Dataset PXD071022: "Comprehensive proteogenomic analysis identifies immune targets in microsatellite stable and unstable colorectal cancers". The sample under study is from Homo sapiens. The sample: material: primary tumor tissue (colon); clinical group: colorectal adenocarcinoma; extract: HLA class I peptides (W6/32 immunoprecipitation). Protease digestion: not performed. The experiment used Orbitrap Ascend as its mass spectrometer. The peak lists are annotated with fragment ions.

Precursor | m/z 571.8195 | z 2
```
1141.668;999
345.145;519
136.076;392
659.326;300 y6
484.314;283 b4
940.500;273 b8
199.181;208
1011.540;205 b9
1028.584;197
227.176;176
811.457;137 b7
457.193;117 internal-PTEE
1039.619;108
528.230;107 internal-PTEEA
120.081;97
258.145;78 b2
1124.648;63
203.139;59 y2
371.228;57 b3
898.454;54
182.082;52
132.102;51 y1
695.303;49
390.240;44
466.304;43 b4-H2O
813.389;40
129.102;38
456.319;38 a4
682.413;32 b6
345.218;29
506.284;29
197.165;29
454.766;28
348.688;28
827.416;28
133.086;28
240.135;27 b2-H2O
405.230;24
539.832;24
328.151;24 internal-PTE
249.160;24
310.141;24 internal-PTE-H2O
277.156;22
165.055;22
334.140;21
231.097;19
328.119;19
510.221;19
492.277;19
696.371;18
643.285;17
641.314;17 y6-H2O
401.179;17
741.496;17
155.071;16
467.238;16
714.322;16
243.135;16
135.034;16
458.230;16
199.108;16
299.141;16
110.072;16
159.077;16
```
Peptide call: KELIPTEEAL (99%)
Mods: none | Calculated monoisotopic mass: 1141.6231 Da | Precursor error: +1.2 ppm | Bond coverage: 7 of 9 | Protein match: Plectin (PLEC, Q15149)